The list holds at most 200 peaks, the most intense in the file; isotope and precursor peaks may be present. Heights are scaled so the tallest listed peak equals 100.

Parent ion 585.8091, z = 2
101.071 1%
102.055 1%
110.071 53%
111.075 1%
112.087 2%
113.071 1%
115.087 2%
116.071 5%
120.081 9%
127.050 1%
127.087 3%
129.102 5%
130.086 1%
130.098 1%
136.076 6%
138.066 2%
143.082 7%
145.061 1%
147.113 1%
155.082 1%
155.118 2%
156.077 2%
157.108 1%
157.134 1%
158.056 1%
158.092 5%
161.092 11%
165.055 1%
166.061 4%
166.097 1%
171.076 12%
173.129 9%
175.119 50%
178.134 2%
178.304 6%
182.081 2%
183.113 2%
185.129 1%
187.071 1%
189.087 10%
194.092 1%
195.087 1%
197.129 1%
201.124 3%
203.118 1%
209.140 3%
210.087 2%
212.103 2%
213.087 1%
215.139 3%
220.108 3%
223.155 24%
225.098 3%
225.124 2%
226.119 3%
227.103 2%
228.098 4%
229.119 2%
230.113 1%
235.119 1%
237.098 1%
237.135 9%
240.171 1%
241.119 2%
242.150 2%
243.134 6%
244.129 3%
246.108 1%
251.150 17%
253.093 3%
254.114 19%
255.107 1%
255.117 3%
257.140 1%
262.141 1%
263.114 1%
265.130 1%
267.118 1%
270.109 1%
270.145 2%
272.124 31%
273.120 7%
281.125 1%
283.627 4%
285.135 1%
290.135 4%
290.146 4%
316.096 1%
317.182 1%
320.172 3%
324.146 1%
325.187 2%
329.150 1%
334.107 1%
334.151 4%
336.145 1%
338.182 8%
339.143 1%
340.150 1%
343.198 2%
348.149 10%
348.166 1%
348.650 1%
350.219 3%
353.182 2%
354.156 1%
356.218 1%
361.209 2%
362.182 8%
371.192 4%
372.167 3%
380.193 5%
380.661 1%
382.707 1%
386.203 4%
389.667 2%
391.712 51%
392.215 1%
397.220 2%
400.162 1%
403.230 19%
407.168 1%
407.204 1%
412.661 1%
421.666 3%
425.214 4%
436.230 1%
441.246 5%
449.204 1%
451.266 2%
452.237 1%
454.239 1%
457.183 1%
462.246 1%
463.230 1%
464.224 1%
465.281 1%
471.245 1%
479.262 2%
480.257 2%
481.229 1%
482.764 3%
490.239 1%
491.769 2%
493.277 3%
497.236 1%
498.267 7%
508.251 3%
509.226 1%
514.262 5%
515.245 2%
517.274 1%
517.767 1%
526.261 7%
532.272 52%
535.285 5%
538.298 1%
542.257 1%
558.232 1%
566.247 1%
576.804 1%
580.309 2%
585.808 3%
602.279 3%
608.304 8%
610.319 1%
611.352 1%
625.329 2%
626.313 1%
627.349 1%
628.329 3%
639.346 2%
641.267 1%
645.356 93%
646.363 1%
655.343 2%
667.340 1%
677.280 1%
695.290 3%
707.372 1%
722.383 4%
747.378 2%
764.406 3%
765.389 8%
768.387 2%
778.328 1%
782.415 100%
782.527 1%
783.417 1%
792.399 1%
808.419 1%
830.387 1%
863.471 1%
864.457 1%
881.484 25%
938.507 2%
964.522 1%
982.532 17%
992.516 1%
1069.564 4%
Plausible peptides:
#1 TSTVHIELDR (0.99)
Modified residues: none | Mass error: -0.3 ppm | Intensity explained: 72% | Bond coverage: 9 of 9 | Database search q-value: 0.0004 | Neutral mass: 1169.604 Da
Annotation:
- y1, 175.119
- y2, 290.146
- y3, 403.230
- y4, 532.272
- y5, 645.356
- y6, 782.415
- y6++, 391.712
- y8, 982.532
- y8++, 491.769
- y9, 1069.564
- y9++, 535.285
- b2, 189.087
- b3, 290.135
- b5, 526.261
- b6, 639.346
- b7, 768.387
- y1-H2O, 157.108
- y1-NH3, 158.092
- y2-NH3, 273.120
- y3-NH3, 386.203
- y4-H2O, 514.262
- y4-NH3, 515.245
- y5-H2O, 627.349
- y5-NH3, 628.329
- y6-H2O, 764.406
- y6-NH3, 765.389
- y6-H2O++, 382.707
- y7-NH3, 864.457
- y8-H2O, 964.522
- y8-H2O++, 482.764
- b2-H2O, 171.076
- b3-H2O, 272.124
- b4-H2O, 371.192
- b5-H2O, 508.251
- a2, 161.092
- a3, 262.141
- a5, 498.267
- a6, 611.352
- p-H2O++, 576.804
- p++, 585.808
- int(TV-CO), 173.129
- int(TV-H2O), 183.113
- int(TV), 201.124
- int(VH-CO), 209.140
- int(IE-CO), 215.139
- int(HI-CO), 223.155
- int(IE-H2O), 225.124
- int(LD), 229.119
- int(VH), 237.135
- int(IE), 243.134
- int(HI), 251.150
- int(TVH-H2O), 320.172
- int(TVH), 338.182
- int(VHI), 350.219
- int(IEL), 356.218
- int(HIE-H2O), 362.182
- int(HIE), 380.193
- int(STVH), 425.214
- int(TVHI), 451.266
- int(IELD), 471.245
- int(VHIE), 479.262
- int(HIEL), 493.277
- immonium E, 102.055
- immonium H, 110.071
- immonium R-NH3, 112.087
- immonium H isotope, 111.075
- y6++ isotope, 392.215
- y5 isotope, 646.363
- y6 isotope, 783.417

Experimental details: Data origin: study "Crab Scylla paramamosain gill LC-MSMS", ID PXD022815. The sample was sourced from Scylla paramamosain. The peptides come from proteins digested with trypsin. Instrument = Orbitrap Fusion Lumos; fragmentation = HCD.